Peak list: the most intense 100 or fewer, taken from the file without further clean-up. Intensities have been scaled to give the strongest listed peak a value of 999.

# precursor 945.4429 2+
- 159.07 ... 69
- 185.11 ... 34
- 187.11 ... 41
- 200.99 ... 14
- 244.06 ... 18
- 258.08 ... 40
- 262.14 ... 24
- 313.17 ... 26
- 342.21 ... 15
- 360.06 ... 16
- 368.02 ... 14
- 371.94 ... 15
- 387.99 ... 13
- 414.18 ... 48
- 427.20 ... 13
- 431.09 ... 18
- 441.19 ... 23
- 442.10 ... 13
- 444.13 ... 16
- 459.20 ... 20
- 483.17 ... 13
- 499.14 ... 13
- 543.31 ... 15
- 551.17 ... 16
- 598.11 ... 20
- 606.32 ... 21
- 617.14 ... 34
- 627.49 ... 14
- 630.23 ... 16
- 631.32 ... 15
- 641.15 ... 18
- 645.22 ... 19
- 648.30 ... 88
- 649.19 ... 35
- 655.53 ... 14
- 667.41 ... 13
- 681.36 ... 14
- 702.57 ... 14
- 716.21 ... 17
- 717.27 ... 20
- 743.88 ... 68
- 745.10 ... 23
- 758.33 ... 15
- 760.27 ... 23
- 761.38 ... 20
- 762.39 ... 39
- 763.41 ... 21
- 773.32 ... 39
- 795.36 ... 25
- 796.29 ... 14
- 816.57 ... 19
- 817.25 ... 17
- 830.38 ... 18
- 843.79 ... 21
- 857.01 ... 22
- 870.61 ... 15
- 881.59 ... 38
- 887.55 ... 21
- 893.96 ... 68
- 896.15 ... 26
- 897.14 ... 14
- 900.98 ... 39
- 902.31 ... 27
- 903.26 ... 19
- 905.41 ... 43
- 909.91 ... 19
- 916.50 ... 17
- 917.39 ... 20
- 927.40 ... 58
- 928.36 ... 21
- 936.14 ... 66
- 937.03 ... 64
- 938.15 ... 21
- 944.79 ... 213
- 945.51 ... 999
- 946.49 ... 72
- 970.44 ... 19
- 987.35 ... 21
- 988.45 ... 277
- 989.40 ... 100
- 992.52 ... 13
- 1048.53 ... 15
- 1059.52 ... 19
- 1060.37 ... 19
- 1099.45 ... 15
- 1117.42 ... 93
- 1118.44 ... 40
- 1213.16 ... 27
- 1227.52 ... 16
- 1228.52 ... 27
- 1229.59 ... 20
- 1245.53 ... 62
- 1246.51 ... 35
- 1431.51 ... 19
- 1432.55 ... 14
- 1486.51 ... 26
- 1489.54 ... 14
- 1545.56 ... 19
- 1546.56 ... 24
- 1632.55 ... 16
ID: SVASGGWQEPENPHTQR[Label:13C(6)15N(4)]
Posterior probability: 0.99
Mods: a heavy SILAC label on R17
Elemental formula: C73[13C]6H118N22[15N]4O28
Share of listed intensity explained: 31%
Cleavages seen: 12 of 16
Species: Homo sapiens
Measured neutral mass: 1888.871 Da
Order taken from the database: S1-V2, S4-G6, P10-E11
Annotation: 185.11 y1; 187.11 b2; 258.08 b3; 313.17 y2; 414.18 y3; 431.09 a6; 441.19 b6-H2O; 459.20 b6; 551.17 y4; 630.23 y5-H2O; 645.22 b7; 648.30 y5; 649.19 y5+i; 762.39 y6; 763.41 y6+i; 773.32 b8; 902.31 b9; 903.26 b9+i; 970.44 y8-H2O; 988.45 y8; 989.40 y8+i; 1099.45 y9-H2O; 1117.42 y9; 1118.44 y9+i; 1227.52 y10-H2O; 1228.52 y10-NH3; 1229.59 y10-NH3+i; 1245.53 y10; 1246.51 y10+i

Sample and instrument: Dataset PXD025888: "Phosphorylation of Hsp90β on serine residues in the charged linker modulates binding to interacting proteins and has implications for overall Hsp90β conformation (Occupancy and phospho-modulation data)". Sample organism: Homo sapiens. Note that the instrument was Orbitrap Fusion. Fragment tolerance: 0.5 m/z.